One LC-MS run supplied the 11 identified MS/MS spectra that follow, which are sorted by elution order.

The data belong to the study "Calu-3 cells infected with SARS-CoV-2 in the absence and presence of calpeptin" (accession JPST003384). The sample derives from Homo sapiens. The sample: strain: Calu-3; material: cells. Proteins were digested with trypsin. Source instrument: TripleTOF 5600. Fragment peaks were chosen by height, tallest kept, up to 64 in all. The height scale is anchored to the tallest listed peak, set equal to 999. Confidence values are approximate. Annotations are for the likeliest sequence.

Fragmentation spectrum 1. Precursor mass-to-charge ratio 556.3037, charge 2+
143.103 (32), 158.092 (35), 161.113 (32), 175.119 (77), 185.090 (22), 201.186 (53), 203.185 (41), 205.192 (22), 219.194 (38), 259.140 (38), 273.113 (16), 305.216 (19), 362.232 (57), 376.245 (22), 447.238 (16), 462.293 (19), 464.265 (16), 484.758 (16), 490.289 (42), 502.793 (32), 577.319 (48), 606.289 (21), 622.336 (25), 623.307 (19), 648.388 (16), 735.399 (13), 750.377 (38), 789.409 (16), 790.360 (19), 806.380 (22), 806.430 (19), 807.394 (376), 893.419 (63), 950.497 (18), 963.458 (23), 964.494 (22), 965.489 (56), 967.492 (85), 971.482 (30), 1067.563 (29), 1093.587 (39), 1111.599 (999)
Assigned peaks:
ion	m/z
y1-NH3	158.092
y1	175.119
y2-NH3	259.140
b1	362.232
a2	462.293
b2	490.289
b3	577.319
b5	735.399
y7	750.377
precursor	1111.599
Candidates, best first:
  (itraq8)-GQSASTTR (highly likely, 90%)
Calculated monoisotopic mass: 1110.5936 Da; Bonds covered: 5 of 7

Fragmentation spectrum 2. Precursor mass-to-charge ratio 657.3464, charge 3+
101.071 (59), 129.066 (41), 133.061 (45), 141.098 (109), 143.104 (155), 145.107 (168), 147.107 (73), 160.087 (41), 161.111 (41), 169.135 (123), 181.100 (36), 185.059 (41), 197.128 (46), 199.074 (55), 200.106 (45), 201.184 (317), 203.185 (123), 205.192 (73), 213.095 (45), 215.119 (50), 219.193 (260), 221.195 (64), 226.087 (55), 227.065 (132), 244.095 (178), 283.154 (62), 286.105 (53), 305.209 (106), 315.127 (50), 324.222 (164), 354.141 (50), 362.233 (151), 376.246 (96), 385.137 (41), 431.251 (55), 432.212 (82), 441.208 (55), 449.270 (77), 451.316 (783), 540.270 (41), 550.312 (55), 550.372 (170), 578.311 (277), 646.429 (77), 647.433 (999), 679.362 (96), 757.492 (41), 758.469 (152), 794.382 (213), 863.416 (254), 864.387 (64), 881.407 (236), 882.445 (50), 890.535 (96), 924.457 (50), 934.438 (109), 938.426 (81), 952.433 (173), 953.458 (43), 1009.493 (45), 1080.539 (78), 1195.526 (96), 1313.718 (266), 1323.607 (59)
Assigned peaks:
ion	m/z
immonium Q	101.071
int(PV-CO)	169.135
int(PV)	197.128
int(AQD)	315.127
y3^2	324.222
b1	362.233
b2-H2O	431.251
b2	449.270
y1	451.316
a3	550.312
b3	578.311
y3	647.433
b4	679.362
y4-NH3	758.469
b5	794.382
b6-H2O	863.416
b6	881.407
y5	890.535
b7-H2O	934.438
b9	1195.526
b10	1323.607
Candidates, best first:
  (itraq8)-GSETDSAQDQPVK(itraq8) (almost certain, 99%)
Calculated monoisotopic mass: 1969.0214 Da; Bonds covered: 10 of 12

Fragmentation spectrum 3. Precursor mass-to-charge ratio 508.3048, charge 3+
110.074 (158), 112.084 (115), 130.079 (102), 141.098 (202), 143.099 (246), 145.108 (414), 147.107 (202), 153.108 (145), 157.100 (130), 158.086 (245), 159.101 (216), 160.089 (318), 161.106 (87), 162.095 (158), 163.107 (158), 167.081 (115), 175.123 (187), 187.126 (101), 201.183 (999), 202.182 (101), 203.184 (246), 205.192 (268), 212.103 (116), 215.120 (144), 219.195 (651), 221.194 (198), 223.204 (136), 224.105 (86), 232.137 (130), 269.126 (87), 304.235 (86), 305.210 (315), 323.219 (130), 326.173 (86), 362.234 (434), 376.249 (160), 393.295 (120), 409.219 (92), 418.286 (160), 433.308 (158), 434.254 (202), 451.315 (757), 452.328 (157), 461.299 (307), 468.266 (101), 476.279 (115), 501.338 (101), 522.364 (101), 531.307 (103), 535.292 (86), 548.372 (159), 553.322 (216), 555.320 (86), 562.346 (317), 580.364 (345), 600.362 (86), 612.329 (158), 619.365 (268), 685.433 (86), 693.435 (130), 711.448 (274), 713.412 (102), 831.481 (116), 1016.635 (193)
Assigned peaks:
ion	m/z
cleaved tag	305.210
b1	362.234
a2	433.308
y1	451.315
b2	461.299
b3	562.346
y2	580.364
b4	619.365
y3	693.435
Candidates, best first:
  (itraq8)-GVTGPNIEK(itraq8) (almost certain, 99%)
Calculated monoisotopic mass: 1521.8976 Da; Bonds covered: 7 of 8

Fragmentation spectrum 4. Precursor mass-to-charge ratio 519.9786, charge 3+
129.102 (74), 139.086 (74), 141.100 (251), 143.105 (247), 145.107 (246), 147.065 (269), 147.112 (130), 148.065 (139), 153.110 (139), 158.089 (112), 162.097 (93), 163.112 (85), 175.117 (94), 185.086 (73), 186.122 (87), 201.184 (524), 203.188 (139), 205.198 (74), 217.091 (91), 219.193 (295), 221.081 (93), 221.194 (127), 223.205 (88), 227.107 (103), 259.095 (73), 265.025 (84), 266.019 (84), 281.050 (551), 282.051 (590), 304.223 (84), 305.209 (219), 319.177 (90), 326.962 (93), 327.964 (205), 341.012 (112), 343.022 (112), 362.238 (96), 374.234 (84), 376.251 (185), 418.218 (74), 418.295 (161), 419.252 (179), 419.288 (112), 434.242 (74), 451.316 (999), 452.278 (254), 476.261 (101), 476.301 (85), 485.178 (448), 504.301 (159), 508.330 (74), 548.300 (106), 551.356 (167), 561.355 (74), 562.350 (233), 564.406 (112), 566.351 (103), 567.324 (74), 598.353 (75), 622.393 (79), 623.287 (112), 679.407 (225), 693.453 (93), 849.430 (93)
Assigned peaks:
ion	m/z
y1	451.316
b1	452.278
y8^2	504.301
b2	551.356
b3	622.393
b4	679.407
Candidates, best first:
  (itraq8)-FVAGVGANSK(itraq8) (highly likely, 95%)
Calculated monoisotopic mass: 1556.9136 Da; Bonds covered: 5 of 9

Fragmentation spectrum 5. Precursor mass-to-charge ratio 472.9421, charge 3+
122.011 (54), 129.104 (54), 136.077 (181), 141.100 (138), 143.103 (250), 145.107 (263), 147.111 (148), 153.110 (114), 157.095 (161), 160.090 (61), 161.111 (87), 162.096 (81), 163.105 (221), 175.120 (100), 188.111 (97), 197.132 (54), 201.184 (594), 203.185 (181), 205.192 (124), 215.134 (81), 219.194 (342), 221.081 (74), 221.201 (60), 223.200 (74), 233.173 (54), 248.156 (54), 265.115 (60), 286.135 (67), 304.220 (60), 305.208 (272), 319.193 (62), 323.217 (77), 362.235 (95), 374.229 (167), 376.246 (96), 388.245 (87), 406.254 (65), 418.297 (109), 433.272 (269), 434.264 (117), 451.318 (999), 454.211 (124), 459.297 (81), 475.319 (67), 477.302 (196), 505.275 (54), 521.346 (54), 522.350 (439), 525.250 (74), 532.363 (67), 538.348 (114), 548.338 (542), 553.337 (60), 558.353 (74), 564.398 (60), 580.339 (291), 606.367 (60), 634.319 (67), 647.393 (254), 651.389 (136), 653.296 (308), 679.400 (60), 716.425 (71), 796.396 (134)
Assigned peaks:
ion	m/z
b1	406.254
y1	451.318
b2	477.302
y2	522.350
b3	548.338
b4	647.393
b5	796.396
Candidates, best first:
  (itraq8)-TAAVC(mmts)VAK(itraq8) (almost certain, 99%)
Calculated monoisotopic mass: 1415.8090 Da; Bonds covered: 7 of 7

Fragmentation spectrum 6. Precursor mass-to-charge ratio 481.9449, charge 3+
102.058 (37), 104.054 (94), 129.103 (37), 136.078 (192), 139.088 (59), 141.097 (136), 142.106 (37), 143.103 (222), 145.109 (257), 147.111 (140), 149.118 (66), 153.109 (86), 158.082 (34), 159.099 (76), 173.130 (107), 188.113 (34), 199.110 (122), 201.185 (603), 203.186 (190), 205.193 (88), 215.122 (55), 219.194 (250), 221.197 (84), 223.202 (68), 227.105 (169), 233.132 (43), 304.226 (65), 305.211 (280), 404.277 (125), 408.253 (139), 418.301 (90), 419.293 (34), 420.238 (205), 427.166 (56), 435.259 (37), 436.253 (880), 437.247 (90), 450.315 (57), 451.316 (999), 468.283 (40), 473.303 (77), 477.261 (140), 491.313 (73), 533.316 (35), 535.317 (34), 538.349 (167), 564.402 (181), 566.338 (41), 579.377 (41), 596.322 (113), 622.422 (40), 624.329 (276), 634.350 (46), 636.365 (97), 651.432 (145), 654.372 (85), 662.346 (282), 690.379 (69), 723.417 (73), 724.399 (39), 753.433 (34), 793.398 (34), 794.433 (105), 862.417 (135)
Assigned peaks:
ion	m/z
immonium M	104.054
cleaved tag	305.211
a1	408.253
b1	436.253
y1	451.316
b2	533.316
y2	564.402
a3	634.350
y3	651.432
b3	662.346
b4	793.398
b5-H2O	862.417
Candidates, best first:
  (itraq8)-MPEMSIK(itraq8) (almost certain, 99%)
Calculated monoisotopic mass: 1442.8087 Da; Bonds covered: 6 of 6

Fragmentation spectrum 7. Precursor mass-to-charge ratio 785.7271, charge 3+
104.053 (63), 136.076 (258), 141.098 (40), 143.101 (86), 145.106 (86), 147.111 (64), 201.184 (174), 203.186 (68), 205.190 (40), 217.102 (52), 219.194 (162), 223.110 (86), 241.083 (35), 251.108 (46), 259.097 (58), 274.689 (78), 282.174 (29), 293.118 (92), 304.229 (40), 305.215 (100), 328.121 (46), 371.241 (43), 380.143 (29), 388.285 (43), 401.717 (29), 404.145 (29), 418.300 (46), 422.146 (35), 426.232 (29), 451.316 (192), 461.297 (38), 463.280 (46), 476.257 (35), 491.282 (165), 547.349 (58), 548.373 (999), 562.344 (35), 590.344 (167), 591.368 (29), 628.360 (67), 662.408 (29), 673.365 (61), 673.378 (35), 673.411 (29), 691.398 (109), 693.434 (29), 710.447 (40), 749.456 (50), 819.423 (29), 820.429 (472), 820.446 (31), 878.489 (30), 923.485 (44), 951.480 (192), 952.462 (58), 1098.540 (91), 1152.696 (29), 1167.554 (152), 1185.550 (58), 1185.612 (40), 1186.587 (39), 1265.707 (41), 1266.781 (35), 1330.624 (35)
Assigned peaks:
ion	m/z
immonium M	104.053
immonium Y	136.076
y2^2	274.689
cleaved tag	305.215
int(SYE)	380.143
y1	451.316
a2	463.280
b2	491.282
y2	548.373
a3	562.344
b3	590.344
y3	662.408
b4-H2O	673.378
b4	691.398
y4	749.456
b5	820.429
y5	878.489
a6	923.485
b6	951.480
b7	1098.540
b8-H2O	1167.554
b9-H2O	1330.624
Candidates, best first:
  (itraq8)-GEVTEMFSYEESNPK(itraq8) (almost certain, 99%)
Calculated monoisotopic mass: 2354.1562 Da; Bonds covered: 11 of 14

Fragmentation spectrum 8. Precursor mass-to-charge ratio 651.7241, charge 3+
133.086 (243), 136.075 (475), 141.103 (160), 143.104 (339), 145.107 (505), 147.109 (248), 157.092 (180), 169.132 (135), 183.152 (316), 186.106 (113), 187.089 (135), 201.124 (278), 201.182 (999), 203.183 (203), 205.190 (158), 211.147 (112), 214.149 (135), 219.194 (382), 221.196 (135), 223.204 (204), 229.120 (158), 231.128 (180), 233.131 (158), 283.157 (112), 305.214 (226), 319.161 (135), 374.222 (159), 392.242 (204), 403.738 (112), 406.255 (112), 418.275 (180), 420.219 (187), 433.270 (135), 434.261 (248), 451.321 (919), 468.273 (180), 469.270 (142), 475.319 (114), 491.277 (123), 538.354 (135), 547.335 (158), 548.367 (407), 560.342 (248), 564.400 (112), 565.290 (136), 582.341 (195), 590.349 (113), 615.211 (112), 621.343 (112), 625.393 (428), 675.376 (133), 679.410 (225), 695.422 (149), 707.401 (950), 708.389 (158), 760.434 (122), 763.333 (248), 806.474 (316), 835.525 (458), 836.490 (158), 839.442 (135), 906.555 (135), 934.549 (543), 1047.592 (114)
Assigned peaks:
ion	m/z
cleaved tag	305.214
b1	392.242
y1	451.321
y2	538.354
b3	560.342
y3	625.393
a4	679.410
b4	707.401
b5	806.474
y5	835.525
y6	906.555
b6	934.549
Candidates, best first:
  (itraq8)-SPAFVQLAPLSSK(itraq8) (almost certain, 99%)
Calculated monoisotopic mass: 1952.1556 Da; Bonds covered: 10 of 12

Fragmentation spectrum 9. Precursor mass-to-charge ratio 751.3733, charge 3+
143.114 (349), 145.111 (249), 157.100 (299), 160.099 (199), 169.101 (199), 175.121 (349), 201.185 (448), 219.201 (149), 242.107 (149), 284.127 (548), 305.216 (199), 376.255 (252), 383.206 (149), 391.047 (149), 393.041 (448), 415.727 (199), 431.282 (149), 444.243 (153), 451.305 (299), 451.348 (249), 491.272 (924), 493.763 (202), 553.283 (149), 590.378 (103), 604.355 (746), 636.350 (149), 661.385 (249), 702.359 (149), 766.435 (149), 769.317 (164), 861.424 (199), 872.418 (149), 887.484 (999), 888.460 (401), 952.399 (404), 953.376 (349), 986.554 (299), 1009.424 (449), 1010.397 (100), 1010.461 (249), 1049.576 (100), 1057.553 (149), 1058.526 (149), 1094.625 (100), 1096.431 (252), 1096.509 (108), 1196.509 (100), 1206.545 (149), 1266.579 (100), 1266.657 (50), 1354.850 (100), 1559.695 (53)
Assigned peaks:
ion	m/z
y1	175.121
int(PEG)	284.127
cleaved tag	305.216
b1	376.255
b2	491.272
b3	604.355
y17-H2O^2	872.418
b6	887.484
y8	952.399
b7	986.554
y9	1009.424
y12	1266.579
Candidates, best first:
  (itraq8)-ADLPEGVAVSGPSPAEFC(mmts)R (highly likely, 90%)
Calculated monoisotopic mass: 2251.0920 Da; Bonds covered: 8 of 18

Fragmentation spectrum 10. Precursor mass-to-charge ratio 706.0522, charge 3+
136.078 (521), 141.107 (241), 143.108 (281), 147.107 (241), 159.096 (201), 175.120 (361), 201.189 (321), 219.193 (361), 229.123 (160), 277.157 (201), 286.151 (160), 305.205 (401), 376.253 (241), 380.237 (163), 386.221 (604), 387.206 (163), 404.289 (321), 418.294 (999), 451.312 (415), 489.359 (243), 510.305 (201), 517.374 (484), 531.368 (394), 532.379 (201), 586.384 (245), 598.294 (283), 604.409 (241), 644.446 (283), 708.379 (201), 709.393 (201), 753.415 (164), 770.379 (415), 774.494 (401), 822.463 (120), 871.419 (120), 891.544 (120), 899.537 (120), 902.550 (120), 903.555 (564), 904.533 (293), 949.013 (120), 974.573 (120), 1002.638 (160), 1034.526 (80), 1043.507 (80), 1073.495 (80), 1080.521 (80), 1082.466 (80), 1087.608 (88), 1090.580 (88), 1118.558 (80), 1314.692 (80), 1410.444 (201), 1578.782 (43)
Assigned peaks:
ion	m/z
y1	175.120
y4	386.221
b1	404.289
b2	517.374
b3-H2O	586.384
y6	598.294
b3	604.409
y8	770.379
b5	774.494
y9	871.419
b6	903.555
y11	1043.507
Candidates, best first:
  (itraq8)-VLSVAEVAATTATPDGGPR (almost certain, 99%)
Calculated monoisotopic mass: 2115.1479 Da; Bonds covered: 11 of 18

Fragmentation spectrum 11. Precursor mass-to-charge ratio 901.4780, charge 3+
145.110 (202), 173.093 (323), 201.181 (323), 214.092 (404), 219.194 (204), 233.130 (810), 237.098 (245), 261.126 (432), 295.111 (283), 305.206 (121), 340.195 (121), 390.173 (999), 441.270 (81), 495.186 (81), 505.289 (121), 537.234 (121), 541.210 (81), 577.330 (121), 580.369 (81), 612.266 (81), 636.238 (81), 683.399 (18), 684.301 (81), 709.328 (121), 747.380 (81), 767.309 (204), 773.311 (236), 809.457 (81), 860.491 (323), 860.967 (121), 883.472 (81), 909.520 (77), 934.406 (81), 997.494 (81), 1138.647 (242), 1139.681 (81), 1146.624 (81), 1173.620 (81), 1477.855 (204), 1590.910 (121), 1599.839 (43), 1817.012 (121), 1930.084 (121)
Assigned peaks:
ion	m/z
y4-H2O	495.186
b3	577.330
y6	773.311
b10^2	860.491
b5	1138.647
b8	1477.855
b9	1590.910
b11	1817.012
b12	1930.084
Candidates, best first:
  (itraq8)-TNGK(itraq8)EPELLEPIPYEFM(ox)A (highly likely, 90%)
Calculated monoisotopic mass: 2701.4134 Da; Bonds covered: 7 of 17